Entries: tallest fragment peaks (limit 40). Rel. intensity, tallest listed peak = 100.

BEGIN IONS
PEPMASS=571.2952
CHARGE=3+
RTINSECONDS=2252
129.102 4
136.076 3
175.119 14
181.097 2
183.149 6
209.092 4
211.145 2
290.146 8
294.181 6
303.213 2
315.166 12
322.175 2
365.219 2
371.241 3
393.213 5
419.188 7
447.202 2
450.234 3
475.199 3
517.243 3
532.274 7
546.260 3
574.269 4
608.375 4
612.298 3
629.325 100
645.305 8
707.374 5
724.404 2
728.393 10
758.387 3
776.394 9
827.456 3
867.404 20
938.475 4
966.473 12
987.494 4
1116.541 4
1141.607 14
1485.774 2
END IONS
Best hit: EPLAGKEC[+57.0215]VVPIEDR 99%
Modified residues: carbamidomethylation on C8; Chemical formula: C73H122N20O25S; Theoretical neutral mass: 1710.8611 Da; Mass error: +1.6 ppm; Intensity explained: 76%; Cleavages seen: 10 of 14; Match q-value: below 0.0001; Protein: NAD-dependent epimerase/dehydratase domain-containing protein (SMACR_09186, A0A8S8ZFX3); Position in protein: 218-232; Species: Sordaria macrospora; Observed mass: 1710.864 Da; Residues whose order the peaks leave open: E1-P2, L3-K6
Explained peaks: 175.119 -> y1, 183.149 -> internal-PL-CO, 209.092 -> b2-H2O, 211.145 -> internal-PL, 290.146 -> y2, 315.166 -> y5²⁺, 322.175 -> b3-H2O, 393.213 -> b4-H2O, 419.188 -> y3, 450.234 -> b5-H2O, 475.199 -> internal-GKEC[+57.0215], 517.243 -> internal-KEC[+57.0215]V, 532.274 -> y4, 612.298 -> y5-NH3, 629.325 -> y5, 707.374 -> b7-H2O, 728.393 -> y6, 827.456 -> y7, 867.404 -> b8-H2O, 966.473 -> b9-H2O, 987.494 -> y8, 1116.541 -> y9, 1485.774 -> y13

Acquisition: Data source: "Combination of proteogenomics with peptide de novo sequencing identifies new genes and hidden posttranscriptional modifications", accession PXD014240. Sample species: Sordaria macrospora. The sample: strain: R19027 (wild type); genotype: wild type; genome: PRJNA391581; material: mycelium; time: 7 days; medium: BMM liquid medium; method: trypsin digestion, pH 8. Digestion: trypsin.